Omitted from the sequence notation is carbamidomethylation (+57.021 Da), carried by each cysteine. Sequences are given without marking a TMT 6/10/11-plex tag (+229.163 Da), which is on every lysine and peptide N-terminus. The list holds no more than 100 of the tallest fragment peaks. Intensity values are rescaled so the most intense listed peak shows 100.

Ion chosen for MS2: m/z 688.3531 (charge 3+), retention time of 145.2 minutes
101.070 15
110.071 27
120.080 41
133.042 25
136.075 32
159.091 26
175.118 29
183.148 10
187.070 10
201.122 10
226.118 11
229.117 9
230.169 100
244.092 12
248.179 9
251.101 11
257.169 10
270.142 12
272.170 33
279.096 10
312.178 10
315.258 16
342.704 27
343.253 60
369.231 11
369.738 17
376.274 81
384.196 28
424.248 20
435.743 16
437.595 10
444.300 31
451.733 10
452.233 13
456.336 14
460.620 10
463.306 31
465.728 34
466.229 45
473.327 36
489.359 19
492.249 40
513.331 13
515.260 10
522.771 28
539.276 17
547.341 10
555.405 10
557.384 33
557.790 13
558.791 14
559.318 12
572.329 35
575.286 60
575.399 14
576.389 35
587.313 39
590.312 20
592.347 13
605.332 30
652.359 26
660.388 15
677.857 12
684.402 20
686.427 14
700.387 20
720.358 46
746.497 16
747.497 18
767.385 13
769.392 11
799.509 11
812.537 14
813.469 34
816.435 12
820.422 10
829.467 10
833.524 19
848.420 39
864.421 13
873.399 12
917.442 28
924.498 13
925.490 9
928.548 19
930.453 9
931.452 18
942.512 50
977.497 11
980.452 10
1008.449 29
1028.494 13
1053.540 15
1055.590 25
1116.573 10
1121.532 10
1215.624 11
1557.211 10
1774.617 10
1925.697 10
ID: MMLDQCLELQLFHR - 99%
Formula: C87[13C]4H148N23[15N]O24S3; Calculated mass: 2062.0365 Da; Explained intensity: 31%; Source protein: Spectrin alpha, non-erythrocytic 1 (SPTAN1, A0ABI8AFI9); Organism: Felis catus
Assignments: imm. Q (101.070) | imm. H (110.071) | imm. F (120.080) | imm. C(cam) (133.042) | y1 (175.118) | whole tag (230.169) | y2 (312.178) | b2 (492.249) | y4 (572.329) | b3 (605.332) | y5 (700.387) | b4 (720.358) | y6 (813.469) | a5 (820.422) | b5 (848.420) | y7-H2O (924.498) | y7-NH3 (925.490) | y7 (942.512) | a6 (980.452) | b6 (1008.449) | y8 (1055.590) | b7 (1121.532) | y9 (1215.624)

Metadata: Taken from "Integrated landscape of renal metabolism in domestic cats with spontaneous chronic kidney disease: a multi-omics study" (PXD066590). Species sampled: Felis catus. Sample conditions: material: kidney cortex. Proteins were subjected to digestion with trypsin. Measurements were performed with Orbitrap Fusion Lumos as the instrument.